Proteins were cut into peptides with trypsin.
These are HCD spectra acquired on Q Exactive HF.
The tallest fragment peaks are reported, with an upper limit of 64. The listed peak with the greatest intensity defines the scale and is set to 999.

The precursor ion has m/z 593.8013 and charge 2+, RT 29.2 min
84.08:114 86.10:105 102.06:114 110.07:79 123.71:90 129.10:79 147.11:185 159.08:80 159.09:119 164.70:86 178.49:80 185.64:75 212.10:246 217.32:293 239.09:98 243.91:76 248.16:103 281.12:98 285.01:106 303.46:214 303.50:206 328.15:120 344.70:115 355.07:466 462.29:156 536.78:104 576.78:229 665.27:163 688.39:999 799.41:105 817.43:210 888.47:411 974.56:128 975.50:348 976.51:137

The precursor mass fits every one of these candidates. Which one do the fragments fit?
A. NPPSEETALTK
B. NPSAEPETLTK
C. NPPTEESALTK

B
A count of matched b and y ions gives 5 for A, 10 for B and 5 for C.

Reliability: 99%
Peaks accounted for: 84.08: K-NH3 immonium | 86.10: L/I immonium | 102.06: E immonium | 129.10: y1-H2O | 147.11: y1 | 159.08: int SA | 212.10: b2 | 248.16: y2 | 281.12: b3-H2O | 328.15: int PET | 344.70: y6^2 | 462.29: y4 | 536.78: y10^2 | 688.39: y6 | 799.41: y7-H2O | 817.43: y7 | 888.47: y8 | 975.50: y9